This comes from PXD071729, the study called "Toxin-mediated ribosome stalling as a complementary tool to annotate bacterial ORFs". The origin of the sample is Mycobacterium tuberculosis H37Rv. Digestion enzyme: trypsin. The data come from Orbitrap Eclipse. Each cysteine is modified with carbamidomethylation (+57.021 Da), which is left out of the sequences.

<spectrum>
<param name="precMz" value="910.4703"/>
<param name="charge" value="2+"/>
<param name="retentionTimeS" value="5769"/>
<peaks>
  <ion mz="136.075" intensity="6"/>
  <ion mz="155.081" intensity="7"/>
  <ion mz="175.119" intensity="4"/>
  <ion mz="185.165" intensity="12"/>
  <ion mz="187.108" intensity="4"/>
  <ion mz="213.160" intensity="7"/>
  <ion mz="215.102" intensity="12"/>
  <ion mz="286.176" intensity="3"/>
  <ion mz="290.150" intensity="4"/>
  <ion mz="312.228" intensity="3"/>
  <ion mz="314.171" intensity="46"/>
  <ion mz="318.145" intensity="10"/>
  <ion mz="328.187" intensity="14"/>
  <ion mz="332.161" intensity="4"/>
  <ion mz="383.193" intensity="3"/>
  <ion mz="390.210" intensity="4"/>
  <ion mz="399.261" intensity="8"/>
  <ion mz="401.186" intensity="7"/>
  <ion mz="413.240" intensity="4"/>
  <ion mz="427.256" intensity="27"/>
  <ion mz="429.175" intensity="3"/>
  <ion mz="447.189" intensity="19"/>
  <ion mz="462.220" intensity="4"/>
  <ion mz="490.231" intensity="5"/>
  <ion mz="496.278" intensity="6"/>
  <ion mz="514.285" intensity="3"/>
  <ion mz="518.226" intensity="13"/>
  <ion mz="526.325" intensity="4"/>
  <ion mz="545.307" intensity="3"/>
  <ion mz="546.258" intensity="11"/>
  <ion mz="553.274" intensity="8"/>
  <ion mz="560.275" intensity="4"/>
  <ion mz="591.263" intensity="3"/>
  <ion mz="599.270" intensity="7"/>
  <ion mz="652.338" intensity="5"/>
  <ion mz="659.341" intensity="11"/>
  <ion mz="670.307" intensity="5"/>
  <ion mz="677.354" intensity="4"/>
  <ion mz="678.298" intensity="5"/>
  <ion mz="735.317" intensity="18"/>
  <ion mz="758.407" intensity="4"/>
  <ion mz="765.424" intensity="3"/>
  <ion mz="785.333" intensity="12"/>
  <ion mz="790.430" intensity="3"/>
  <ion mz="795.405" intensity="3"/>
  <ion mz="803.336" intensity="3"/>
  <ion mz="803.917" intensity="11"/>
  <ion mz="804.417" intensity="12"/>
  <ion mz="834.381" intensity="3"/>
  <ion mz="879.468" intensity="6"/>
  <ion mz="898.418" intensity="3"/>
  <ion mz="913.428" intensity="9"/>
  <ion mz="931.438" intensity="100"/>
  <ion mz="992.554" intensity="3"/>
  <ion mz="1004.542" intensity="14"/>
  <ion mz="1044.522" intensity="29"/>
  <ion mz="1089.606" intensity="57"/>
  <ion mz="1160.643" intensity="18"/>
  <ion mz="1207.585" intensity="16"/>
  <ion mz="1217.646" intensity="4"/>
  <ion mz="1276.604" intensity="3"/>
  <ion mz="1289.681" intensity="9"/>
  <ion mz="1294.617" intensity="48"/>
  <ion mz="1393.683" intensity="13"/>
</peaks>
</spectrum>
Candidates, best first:
1. VDVLVSYLPVGSEEADK (99%)
Calculated mass: 1818.9251 Da
Precursor mass error: +0.5 ppm
Cleavages seen: 12 of 16
Taxon: Mycobacterium tuberculosis
Precursor neutral mass: 1818.926 Da
Order not shown by the fragments: V1-D2, E14-K17
Marked peaks:
931.438 y9
1294.617 y12
314.171 b3
1044.522 y10
427.256 b4
735.317 y7
1207.585 y11
328.187 int DVL
1393.683 y13
215.102 b2
185.165 int VL-28
913.428 y9-18
399.261 a4
213.160 int VL
599.270 int PVGSEE
136.075 imm(Y)
678.298 y6
187.108 a2
526.325 b5
462.220 y4
758.407 b7-18
312.228 int VLV
591.263 y5
1276.604 y12-18
286.176 a3
834.381 y8